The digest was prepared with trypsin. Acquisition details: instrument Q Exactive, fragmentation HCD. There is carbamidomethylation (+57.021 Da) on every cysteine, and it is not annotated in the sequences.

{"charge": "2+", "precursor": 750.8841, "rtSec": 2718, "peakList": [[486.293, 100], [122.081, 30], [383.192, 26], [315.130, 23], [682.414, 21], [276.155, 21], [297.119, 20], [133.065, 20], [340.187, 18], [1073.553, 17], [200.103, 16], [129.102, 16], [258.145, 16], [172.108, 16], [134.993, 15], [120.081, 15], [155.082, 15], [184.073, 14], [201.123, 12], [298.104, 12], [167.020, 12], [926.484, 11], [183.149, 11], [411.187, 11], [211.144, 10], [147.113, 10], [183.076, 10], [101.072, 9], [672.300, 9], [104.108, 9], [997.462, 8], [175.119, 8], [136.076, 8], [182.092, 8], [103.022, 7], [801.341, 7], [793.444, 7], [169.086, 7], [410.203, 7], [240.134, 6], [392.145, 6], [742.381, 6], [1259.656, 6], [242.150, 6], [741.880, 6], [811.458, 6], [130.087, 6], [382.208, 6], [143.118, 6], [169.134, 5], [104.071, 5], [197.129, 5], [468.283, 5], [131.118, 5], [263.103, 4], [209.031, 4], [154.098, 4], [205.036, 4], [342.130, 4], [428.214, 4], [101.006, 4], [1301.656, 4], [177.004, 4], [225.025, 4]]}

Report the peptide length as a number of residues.
13 residues in total.

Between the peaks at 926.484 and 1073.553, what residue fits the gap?
They sit 147.069 apart, and that matches phenylalanine (F) (residue mass 147.068).

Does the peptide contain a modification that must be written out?
No reportable modification.

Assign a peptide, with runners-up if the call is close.
QADIFDEPVPIEK
How sure: firm, 99%

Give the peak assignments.
- 101.072: a1
- 120.081: imm F
- 129.102: y1-H2O
- 130.087: y1-NH3
- 147.113: y1
- 169.134: internal-PV-CO
- 172.108: a2
- 182.092: b2-H2O
- 183.076: b2-NH3
- 183.149: internal-PI-CO
- 197.129: internal-PV
- 200.103: b2
- 211.144: internal-PI
- 258.145: y2-H2O
- 263.103: internal-FD
- 276.155: y2
- 297.119: b3-H2O
- 298.104: b3-NH3
- 315.130: b3
- 340.187: internal-PIE
- 342.130: internal-DEP
- 392.145: internal-FDE
- 410.203: b4-H2O
- 411.187: b4-NH3
- 428.214: b4
- 468.283: y4-H2O
- 486.293: y4
- 672.300: b6-H2O
- 682.414: y6
- 741.880: precursor-H2O²⁺
- 742.381: precursor-H2O²⁺+i
- 793.444: y7-H2O
- 801.341: b7-H2O
- 811.458: y7
- 926.484: y8
- 997.462: b9-H2O
- 1073.553: y9
- 1301.656: y11

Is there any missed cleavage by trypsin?
None present.

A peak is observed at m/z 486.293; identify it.
What appears at m/z 486.293 is y4, namely the last 4 residues (PIEK), charge 1+.